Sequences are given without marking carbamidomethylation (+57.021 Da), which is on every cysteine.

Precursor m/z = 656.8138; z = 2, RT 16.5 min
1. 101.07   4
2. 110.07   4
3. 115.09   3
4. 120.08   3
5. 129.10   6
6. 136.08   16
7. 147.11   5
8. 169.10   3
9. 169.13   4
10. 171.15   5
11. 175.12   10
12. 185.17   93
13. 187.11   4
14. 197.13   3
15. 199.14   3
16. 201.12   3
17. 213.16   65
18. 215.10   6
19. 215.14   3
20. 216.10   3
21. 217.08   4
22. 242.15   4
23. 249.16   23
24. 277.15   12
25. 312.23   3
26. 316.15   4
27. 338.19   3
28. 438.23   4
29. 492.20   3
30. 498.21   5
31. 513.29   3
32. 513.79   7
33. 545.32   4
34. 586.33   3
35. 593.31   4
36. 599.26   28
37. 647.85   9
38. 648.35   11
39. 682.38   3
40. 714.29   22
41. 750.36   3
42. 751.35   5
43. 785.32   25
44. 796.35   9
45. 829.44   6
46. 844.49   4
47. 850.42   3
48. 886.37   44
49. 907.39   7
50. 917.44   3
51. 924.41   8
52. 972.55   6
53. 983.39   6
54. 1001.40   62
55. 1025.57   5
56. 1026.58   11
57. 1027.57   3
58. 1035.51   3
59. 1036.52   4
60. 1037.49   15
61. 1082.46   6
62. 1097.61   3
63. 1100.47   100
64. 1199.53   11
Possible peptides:
* IVVDTADTCYR: firm, 99%
Modifications: only the fixed ones
Mass error: +0.1 ppm
Explained intensity: 70%
Neutral mass: 1311.613 Da
Ion assignments: 175.12 = y1+; 338.19 = y2+; 498.21 = y3+; 599.26 = y4+; 714.29 = y5+; 785.32 = y6+; 886.37 = y7+; 1001.40 = y8+; 1100.47 = y9+; 1199.53 = y10+; 213.16 = b2+; 312.23 = b3+; 983.39 = y8-H2O+; 492.20 = y8-H2O++; 1082.46 = y9-H2O+; 185.17 = a2+; 171.15 = internal VV-CO; 187.11 = internal VD-CO; 199.14 = internal VV; 215.10 = internal VD; 217.08 = internal DT; 316.15 = internal VDT; 136.08 = imm. Y

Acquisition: Species of origin: Vibrio cholerae O1 biovar El Tor str. N16961. Sample details: strain: N16961; material: membrane fraction; fraction: gel band 10. Peptides were produced with trypsin as the protease. Mass spectrometer: Orbitrap Fusion Lumos.